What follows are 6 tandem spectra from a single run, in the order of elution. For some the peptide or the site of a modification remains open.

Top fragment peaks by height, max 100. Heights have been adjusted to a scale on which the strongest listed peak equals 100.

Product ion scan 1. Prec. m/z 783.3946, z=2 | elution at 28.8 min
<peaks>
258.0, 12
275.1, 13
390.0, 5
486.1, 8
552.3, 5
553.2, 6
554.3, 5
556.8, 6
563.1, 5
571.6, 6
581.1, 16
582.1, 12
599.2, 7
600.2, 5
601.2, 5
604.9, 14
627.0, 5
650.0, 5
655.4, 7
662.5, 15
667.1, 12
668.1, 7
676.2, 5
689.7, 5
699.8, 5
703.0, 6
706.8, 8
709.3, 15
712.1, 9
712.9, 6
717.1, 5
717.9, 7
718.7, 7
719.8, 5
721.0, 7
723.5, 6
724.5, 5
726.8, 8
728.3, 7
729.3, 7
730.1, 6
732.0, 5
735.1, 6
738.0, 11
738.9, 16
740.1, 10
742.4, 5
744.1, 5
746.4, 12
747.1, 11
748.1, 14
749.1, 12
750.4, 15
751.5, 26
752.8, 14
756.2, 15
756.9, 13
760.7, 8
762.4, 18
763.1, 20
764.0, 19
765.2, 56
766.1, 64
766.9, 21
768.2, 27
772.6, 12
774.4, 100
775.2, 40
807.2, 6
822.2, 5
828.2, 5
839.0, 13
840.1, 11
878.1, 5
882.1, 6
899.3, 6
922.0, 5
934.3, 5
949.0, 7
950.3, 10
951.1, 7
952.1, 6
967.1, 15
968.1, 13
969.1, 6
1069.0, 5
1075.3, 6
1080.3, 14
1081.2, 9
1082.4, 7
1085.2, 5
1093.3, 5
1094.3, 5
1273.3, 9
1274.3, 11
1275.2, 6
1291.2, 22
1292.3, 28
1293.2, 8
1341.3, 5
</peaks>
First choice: ELDKLQTANYDQK
Estimated confidence: very strong
Explained peaks: 275.1: y2 | 390.0: y3 | 486.1: b4 | 553.2: y4 | 581.1: b5-H2O | 599.2: b5 | 604.9: y10++ | 650.0: y5-NH3 | 667.1: y5 | 721.0: y6-NH3 | 738.0: y6 | 774.4: precursor-H2O++ | 828.2: b7 | 839.0: y7 | 882.1: b8-NH3 | 899.3: b8 | 967.1: y8 | 1080.3: y9 | 1081.2: y9 isotope | 1273.3: b11-H2O | 1274.3: b11-NH3 | 1275.2: b11-NH3 isotope | 1291.2: b11

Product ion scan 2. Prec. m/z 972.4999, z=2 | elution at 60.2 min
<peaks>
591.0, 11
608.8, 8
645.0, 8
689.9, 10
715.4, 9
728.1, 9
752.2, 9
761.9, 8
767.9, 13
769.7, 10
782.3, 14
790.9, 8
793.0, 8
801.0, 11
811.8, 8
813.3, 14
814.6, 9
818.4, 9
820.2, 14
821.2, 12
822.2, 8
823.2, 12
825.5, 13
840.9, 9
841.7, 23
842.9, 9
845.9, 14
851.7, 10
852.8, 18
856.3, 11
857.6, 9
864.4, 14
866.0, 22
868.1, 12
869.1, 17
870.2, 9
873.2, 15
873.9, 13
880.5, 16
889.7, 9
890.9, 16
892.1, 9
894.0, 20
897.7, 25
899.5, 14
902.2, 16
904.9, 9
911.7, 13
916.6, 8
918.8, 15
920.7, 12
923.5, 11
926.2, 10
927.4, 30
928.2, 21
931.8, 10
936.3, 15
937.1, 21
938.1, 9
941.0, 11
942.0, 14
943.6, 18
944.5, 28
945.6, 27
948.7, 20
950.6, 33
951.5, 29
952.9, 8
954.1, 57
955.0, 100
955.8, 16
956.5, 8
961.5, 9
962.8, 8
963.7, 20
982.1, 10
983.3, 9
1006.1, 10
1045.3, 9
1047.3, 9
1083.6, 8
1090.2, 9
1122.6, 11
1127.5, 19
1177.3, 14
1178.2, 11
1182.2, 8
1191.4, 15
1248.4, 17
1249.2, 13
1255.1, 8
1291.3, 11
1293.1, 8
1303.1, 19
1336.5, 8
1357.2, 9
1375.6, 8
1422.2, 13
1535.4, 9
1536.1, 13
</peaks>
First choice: VPLVLMNSFNTHDDTLK
Estimated confidence: strong
Explained peaks: 943.6: y8 | 963.7: precursor-H2O++

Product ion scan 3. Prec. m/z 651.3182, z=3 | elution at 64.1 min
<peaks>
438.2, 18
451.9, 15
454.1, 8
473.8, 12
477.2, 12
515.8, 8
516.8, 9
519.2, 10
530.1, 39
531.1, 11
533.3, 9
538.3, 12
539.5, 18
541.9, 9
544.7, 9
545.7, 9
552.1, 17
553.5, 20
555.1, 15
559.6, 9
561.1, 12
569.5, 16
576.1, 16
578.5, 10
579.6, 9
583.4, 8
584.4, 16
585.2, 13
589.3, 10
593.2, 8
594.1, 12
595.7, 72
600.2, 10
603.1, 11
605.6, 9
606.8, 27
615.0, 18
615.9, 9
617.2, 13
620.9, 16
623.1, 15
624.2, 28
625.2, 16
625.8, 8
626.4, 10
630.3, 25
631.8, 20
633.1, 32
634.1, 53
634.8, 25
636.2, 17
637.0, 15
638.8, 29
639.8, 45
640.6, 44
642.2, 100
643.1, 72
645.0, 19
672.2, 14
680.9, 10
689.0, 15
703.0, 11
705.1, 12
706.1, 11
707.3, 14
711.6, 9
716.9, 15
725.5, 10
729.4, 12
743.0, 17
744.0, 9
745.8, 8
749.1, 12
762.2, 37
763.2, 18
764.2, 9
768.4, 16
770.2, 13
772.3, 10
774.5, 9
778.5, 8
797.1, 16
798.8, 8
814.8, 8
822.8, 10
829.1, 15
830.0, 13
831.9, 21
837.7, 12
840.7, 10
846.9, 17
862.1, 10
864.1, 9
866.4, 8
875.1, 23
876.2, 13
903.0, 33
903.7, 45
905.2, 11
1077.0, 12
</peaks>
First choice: M[+15.9949]LDADITDSVIGEGC[+57.0215]VIK
Estimated confidence: strong
Explained peaks: 519.2: y4 | 539.5: b10++ | 595.7: b11++ | 639.8: y12++ | 689.0: b13++ | 762.2: y7 | 763.2: y7 isotope | 903.0: y17++ | 903.7: b17++

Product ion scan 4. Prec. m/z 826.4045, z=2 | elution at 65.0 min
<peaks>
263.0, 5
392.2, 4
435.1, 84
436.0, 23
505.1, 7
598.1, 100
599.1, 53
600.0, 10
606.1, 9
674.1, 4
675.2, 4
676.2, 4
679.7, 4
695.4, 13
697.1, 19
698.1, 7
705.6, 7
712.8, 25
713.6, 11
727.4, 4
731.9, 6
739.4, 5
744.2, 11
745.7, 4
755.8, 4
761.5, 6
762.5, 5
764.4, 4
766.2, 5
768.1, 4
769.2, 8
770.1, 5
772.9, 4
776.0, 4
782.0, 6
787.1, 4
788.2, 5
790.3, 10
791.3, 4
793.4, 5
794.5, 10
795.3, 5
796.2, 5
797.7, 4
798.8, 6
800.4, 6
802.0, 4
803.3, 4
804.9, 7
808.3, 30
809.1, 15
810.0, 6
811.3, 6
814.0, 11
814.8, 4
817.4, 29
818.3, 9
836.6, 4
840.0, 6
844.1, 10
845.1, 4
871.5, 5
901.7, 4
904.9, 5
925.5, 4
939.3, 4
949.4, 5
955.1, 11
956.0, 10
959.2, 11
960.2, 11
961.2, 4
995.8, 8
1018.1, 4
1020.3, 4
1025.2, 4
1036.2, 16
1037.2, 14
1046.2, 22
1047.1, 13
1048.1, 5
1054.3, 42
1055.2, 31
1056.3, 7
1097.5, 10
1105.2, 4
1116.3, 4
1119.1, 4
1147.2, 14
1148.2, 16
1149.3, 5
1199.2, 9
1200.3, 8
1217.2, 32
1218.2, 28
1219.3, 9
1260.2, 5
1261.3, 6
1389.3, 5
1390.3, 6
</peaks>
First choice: YVELTSDFVYPYR
Estimated confidence: very strong
Explained peaks: 263.0: b2 | 435.1: y3 | 436.0: y3 isotope | 505.1: b4 | 598.1: y4 | 606.1: b5 | 695.4: y11++ | 697.1: y5 | 698.1: y5 isotope | 808.3: b7 | 809.1: b7 isotope | 817.4: precursor-H2O++ | 844.1: y6 | 845.1: y6 isotope | 955.1: b8 | 959.2: y7 | 1036.2: b9-H2O | 1046.2: y8 | 1047.1: y8 isotope | 1054.3: b9 | 1055.2: b9 isotope | 1147.2: y9 | 1199.2: b10-H2O | 1200.3: b10-H2O isotope | 1217.2: b10 | 1218.2: b10 isotope | 1389.3: y11

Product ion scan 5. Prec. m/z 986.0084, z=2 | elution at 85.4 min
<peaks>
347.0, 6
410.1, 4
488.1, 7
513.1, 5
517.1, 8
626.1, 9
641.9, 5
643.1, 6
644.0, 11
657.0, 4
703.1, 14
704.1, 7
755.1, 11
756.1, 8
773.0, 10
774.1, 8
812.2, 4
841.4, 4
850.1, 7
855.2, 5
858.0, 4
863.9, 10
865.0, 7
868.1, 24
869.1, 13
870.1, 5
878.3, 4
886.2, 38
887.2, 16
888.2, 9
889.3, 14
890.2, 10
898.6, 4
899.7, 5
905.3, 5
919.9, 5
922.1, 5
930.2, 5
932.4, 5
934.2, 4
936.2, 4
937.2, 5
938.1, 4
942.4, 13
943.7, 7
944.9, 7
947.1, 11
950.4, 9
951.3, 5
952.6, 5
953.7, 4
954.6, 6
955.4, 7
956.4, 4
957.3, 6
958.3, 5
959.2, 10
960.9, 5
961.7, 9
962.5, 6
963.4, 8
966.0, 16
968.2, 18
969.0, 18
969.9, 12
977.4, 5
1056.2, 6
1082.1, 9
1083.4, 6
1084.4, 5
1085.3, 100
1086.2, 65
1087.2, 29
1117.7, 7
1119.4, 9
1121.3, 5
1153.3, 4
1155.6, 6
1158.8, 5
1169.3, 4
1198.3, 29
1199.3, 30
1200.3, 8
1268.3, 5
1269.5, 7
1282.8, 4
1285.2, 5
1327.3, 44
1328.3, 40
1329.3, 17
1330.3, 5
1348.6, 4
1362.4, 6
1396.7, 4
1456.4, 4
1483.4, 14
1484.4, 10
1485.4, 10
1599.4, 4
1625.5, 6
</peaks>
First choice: LMGADGVELPVWWGIAEK
Estimated confidence: very strong
Explained peaks: 347.0: y3 | 488.1: b5 | 517.1: y5 | 626.1: b7-H2O | 644.0: b7 | 703.1: y6 | 704.1: y6 isotope | 755.1: b8-H2O | 773.0: b8 | 863.9: y16++ | 868.1: b9-H2O | 869.1: b9-H2O isotope | 886.2: b9 | 887.2: b9 isotope | 889.3: y7 | 1082.1: b11 | 1085.3: y9 | 1086.2: y9 isotope | 1198.3: y10 | 1268.3: b12 | 1327.3: y11 | 1328.3: y11 isotope | 1483.4: y13 | 1484.4: y13 isotope

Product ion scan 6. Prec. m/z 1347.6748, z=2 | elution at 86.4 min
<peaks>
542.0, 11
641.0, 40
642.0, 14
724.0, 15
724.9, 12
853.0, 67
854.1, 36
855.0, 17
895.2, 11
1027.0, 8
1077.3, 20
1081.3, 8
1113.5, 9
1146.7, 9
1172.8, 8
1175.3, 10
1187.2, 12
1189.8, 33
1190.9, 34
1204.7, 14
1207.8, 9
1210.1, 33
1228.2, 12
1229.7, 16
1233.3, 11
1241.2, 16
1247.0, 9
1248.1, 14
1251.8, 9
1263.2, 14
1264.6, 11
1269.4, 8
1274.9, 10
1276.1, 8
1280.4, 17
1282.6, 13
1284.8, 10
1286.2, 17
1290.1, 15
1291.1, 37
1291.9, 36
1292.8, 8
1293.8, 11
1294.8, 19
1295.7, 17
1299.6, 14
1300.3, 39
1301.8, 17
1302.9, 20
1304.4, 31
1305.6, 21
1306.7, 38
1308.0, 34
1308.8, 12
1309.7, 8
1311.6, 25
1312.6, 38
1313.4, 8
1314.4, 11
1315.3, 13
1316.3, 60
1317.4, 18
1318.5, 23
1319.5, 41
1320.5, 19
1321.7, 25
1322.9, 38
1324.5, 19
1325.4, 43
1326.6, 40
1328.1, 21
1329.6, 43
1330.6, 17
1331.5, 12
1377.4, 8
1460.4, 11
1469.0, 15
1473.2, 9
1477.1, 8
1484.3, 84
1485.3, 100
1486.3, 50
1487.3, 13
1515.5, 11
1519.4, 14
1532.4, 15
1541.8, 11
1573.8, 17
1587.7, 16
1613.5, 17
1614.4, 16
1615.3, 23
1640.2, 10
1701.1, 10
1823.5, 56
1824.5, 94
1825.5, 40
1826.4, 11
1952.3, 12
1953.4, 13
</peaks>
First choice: [+42.0106]-ASDPEVTEPLEPTVQNILDQESLK
Estimated confidence: weak
Other possibilities: LPQEPHASPSPC[+57.0215]SPRRGTPPPLC[+57.0215]R - very weak
The evidence is split between these peptides.
Explained peaks for the first candidate: 542.0: b5 | 641.0: b6 | 642.0: b6 isotope | 724.0: b7-H2O | 853.0: b8-H2O | 854.1: b8-H2O isotope | 1027.0: y18++ | 1081.3: b10 | 1187.2: y10 | 1189.8: y21++ | 1269.4: y11-NH3 | 1286.2: y11 | 1291.1: y23++ | 1484.3: y13 | 1613.5: y14 | 1614.4: y14 isotope

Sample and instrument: For digestion, trypsin was used. Fragmentation: CID. Fragment m/z values are accurate only to about 0.5.